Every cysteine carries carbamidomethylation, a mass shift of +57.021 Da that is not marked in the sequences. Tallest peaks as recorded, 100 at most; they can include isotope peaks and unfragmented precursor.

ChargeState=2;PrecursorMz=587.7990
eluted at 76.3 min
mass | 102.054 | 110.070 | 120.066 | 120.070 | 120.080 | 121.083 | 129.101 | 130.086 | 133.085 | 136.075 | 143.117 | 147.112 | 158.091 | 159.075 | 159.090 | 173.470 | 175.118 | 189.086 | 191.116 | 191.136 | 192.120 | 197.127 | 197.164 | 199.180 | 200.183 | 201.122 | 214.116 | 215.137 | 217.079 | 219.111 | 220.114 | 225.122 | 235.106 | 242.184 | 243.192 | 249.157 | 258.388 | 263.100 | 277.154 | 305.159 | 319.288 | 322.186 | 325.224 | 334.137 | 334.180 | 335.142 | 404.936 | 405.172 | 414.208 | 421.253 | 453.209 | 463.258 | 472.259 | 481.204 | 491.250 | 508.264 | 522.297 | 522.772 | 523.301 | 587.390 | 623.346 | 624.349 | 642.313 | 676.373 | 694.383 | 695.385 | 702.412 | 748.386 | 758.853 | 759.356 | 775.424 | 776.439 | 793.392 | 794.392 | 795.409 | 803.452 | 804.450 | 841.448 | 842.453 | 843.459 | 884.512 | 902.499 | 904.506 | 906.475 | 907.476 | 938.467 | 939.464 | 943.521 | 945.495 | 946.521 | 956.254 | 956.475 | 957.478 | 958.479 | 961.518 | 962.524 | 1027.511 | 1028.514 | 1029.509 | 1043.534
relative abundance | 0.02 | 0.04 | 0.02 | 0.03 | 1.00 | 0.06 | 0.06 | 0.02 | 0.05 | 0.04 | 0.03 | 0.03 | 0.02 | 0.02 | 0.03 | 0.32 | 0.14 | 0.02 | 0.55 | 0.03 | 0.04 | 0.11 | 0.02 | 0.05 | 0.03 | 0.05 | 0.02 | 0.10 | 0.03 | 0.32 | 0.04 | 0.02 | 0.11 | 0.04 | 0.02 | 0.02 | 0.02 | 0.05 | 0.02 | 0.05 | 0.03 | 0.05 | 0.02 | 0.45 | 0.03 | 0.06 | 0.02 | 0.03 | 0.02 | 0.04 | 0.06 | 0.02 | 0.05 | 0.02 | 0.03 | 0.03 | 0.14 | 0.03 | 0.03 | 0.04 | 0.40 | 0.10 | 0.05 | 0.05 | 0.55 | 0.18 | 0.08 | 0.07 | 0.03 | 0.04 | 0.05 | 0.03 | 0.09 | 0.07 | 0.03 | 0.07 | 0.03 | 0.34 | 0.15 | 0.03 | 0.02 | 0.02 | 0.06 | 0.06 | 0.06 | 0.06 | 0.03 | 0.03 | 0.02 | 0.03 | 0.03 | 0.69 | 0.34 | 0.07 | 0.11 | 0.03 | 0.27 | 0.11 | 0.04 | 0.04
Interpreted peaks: 175.118 [y1 +R], 322.186 [y2 +F], 421.253 [y3 +V], 522.297 [y4 +T], 623.346 [y5 +T], 694.383 [y6 +A], 841.448 [y7 +F], 956.475 [y8 +D], 1027.511 [y9 +A], 219.111 [b2 +FA], 334.137 [b3 +D], 481.204 [b4 +F], 158.091 [y1-NH3], 305.159 [y2-NH3], 676.373 [y6-H2O], 938.467 [y8-H2O], 191.116 [a2], 453.209 [a4], 201.122 [TV internal], 235.106 [DF-CO internal], 263.100 [DF internal], 405.172 [ADFA internal], 120.080 [imm. F], 121.083 [imm. F 13C], 192.120 [a2 13C], 220.114 [b2 13C], 335.142 [b3 13C], 523.301 [y4 13C], 624.349 [y5 13C], 695.385 [y6 13C], 842.453 [y7 13C], 843.459 [y7 13C2], 939.464 [y8-H2O 13C], 957.478 [y8 13C], 958.479 [y8 13C2], 1028.514 [y9 13C], 1029.509 [y9 13C2]
Candidate: FADFATTVFR
Probability correct: 99%
Not ruled out: none
Precursor error: +1.4 ppm | Share of listed intensity explained: 71% | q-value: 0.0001 | Neutral mass: 1173.583 Da
Further peaks fit a co-eluting peptide: ELSEQEHLGLDFWR (3+), giving 508.264 [y3], 793.392 [y6], 906.475 [y7], 1043.534 [y8]

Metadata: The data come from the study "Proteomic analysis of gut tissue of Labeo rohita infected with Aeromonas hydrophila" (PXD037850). The sample is from Labeo rohita. Sample details: material: intestine tissue; treatment: vehicle (PBS injection); time: 48 hours post infection. Proteolysis: trypsin. Measured on Orbitrap Fusion (HCD).